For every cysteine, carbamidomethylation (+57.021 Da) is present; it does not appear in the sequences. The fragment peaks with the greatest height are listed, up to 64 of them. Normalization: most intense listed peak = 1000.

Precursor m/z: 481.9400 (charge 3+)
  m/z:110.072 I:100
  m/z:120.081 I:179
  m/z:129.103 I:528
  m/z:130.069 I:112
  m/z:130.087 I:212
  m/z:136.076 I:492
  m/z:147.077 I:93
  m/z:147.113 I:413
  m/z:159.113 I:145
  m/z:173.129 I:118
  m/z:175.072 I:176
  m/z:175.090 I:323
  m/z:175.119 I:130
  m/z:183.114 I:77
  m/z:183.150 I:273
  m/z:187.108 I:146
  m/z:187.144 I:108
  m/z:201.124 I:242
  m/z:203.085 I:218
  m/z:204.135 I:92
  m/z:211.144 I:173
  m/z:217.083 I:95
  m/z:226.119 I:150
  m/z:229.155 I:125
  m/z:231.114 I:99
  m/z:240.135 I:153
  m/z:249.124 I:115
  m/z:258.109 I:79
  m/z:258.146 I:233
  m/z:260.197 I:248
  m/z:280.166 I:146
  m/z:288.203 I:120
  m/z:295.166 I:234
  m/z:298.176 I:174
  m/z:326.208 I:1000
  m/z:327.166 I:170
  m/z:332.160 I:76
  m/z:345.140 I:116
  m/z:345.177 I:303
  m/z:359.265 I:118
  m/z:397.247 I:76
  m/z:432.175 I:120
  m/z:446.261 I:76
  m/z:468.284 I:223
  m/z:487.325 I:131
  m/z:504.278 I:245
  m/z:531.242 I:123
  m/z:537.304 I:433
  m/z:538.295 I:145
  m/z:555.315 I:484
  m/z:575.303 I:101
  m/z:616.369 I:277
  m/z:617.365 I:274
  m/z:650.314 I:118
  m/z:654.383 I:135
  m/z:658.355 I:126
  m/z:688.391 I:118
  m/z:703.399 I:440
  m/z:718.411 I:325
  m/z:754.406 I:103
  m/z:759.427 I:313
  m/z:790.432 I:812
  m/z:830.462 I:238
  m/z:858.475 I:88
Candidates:
1. KEPISVSSEQVLK (99%)
Calculated monoisotopic mass: 1442.7981 Da | Bonds covered: 11 of 12 | Protein's organism: Homo sapiens | Observed mass: 1442.798 Da
Fragment annotation: y1-18 = 129.103 | y1-17 = 130.087 | y1 = 147.113 | b2-18 = 240.135 | b2 = 258.146 | y2 = 260.197 | int PIS-18 = 280.166 | int PIS = 298.176 | int SEQ = 345.140 | y3 = 359.265 | int PISV = 397.247 | int SSEQ = 432.175 | b4 = 468.284 | y4 = 487.325 | b5-18 = 537.304 | b5 = 555.315 | y5 = 616.369 | b6 = 654.383 | y12(2+) = 658.355 | y6 = 703.399 | y7 = 790.432

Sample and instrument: Taxonomy: Homo sapiens. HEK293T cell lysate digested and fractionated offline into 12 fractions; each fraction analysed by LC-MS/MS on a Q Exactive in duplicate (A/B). The sample: strain: HEK293T; material: cells; method: Q Exactive, data-dependent MS/MS. The fragmentation method was HCD.